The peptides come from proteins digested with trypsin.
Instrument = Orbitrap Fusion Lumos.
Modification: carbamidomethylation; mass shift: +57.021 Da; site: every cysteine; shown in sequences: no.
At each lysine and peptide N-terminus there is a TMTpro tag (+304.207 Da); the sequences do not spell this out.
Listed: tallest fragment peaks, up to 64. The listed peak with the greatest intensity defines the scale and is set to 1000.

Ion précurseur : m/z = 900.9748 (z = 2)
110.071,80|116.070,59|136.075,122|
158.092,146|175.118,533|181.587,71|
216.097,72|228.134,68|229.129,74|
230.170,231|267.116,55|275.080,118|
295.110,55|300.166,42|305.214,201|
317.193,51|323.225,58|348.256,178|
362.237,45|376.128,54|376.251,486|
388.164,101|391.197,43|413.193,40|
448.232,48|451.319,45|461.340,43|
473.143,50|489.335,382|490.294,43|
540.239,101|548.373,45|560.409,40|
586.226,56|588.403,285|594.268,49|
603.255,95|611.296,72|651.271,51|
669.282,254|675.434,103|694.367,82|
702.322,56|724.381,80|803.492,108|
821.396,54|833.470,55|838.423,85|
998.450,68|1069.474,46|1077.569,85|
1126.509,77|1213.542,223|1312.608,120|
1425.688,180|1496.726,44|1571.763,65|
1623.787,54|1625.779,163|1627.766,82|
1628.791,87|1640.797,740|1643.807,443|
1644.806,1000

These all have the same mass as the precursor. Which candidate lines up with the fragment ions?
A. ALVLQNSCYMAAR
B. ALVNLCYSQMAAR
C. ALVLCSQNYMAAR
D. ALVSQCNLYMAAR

Answer: D
Ion matches (b and y): 10 for A, 9 for B, 10 for C and 17 for D.

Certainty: very high, 99%
Fragment annotation: {"136.075": "Y immonium", "158.092": "y1-NH3", "175.118": "y1", "216.097": "int SQ", "228.134": "int NL", "229.129": "y2-NH3", "267.116": "int YM-CO", "275.080": "int CN", "295.110": "int YM", "300.166": "y3-NH3", "305.214": "tag ion", "317.193": "y3", "348.256": "a1", "376.128": "int SQC", "376.251": "b1", "388.164": "int CNL", "391.197": "int NLY", "448.232": "y4", "461.340": "a2", "489.335": "b2", "560.409": "a3", "588.403": "b3", "594.268": "y5-NH3", "611.296": "y5", "675.434": "b4", "724.381": "y6", "803.492": "b5", "821.396": "y7-NH3", "838.423": "y7", "998.450": "y8", "1077.569": "b7", "1126.509": "y9", "1213.542": "y10", "1312.608": "y11", "1425.688": "y12"}